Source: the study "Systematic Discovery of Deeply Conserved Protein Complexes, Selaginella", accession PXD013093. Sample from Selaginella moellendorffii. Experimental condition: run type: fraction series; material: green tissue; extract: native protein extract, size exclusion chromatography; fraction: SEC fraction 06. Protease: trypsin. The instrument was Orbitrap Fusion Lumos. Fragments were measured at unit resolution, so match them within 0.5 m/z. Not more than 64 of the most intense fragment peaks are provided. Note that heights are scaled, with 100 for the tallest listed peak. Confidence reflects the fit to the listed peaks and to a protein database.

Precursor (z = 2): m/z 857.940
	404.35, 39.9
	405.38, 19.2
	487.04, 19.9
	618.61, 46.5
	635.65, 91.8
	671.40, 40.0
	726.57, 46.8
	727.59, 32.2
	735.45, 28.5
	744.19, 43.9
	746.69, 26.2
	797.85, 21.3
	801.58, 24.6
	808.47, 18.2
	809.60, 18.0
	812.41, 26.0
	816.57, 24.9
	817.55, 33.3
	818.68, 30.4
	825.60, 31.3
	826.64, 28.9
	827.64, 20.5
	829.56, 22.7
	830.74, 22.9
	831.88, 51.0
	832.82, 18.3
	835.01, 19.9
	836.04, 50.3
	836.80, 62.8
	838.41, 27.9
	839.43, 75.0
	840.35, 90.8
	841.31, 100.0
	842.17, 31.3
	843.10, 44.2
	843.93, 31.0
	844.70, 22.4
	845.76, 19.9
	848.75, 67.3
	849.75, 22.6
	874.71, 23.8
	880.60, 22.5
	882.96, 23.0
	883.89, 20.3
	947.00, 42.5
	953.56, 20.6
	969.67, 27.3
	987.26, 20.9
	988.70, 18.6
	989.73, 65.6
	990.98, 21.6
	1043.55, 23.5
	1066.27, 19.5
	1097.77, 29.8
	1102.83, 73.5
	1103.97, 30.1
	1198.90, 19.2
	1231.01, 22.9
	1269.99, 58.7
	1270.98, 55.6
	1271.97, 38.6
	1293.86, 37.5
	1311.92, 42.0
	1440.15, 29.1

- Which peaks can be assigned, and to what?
  y3 +QTR at 404.35; y5 +TI at 618.61; y6 +Q at 746.69; y7 +Q at 874.71; y8 +D at 989.73; y9 +L at 1102.83; y12^2+ +QQQ at 744.19; b6 at 726.57; b8 +DQ at 969.67; b9 +Q at 1097.77; b10 +T at 1198.90; b11 +I at 1311.92; b11-H2O at 1293.86; y9 isotope at 1103.97

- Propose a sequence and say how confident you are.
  {"DLQQQLDQQTIQTR": 0.99}